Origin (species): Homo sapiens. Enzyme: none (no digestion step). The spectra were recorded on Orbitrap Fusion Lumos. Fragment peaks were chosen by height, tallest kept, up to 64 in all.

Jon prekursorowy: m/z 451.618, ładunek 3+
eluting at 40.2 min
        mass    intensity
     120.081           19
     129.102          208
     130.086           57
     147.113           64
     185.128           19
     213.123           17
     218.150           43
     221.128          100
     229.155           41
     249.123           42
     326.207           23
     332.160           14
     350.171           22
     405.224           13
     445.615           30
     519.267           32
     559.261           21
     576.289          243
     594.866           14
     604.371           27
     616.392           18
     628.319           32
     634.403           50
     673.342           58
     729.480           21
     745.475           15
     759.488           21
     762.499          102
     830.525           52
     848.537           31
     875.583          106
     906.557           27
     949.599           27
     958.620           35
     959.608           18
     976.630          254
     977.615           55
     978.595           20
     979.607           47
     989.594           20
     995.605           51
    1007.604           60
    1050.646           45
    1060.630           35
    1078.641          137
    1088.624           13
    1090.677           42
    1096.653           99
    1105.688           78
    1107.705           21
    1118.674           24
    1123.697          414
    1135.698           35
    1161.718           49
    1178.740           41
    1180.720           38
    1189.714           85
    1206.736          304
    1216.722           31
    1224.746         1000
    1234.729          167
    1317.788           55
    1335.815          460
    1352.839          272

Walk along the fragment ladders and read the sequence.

For the precursor at m/z 451.618 in charge state 3+, the neutral mass is 1351.832 Da.

y ladder as read from the C-terminus, with water plus a proton (19.018) as the base:
y1 147.113: +128.095 = K
y2 218.150: +71.037 = A
y ion 634.403: +416.253 = a stretch that the mass alone does not identify
y ion 762.499: +128.096 = K
y ion 875.583: +113.084 = L/I
y ion 976.630: +101.047 = T
y ion 1123.697: +147.067 = F
y ion 1224.746: +101.049 = T
Remainder from the last y ion to MH+: 128.09 = K

b series from the N-terminal end, starting value H+ (1.007):
b ion 1135.698: +1134.691 = a stretch that the mass alone does not identify
b ion 1206.736: +71.038 = A
(MH+ - H2O) less the final b ion: 128.09 = K

So far the sequence reads KTFTLK[gap 416.253]AK, with masses in place of the unread parts. Mass does not tell L from I, so L stands for either.

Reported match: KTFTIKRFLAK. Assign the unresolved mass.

The gap of 416.253 is RFL, calculated 416.254.
The whole peptide comes to 1351.834 Da, against 1351.832 measured.

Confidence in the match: near certain, 99%
Ion assignments:
ion	m/z
y10	1224.746
y9	1123.697
b10	1206.736
precursor	1352.839
y8	976.630
y1-H2O	129.102
y7	875.583
y6	762.499
int. TF-CO	221.128
b10-NH3	1189.714
y9-H2O	1105.688
y1	147.113
y1-NH3	130.086
y5	634.403
y2	218.150
int. TF	249.123
a10	1178.740
y8-H2O	958.620
b9	1135.698
precursor-H2O(3+)	445.615
b9-NH3	1118.674
int. TFT	350.171
a9	1107.705
imm. F	120.081
int. LA	185.128
y8-NH3	959.608
b2-NH3	213.123
y6-NH3	745.475
int. TFT-H2O	332.160
b10-H2O(2+)	594.866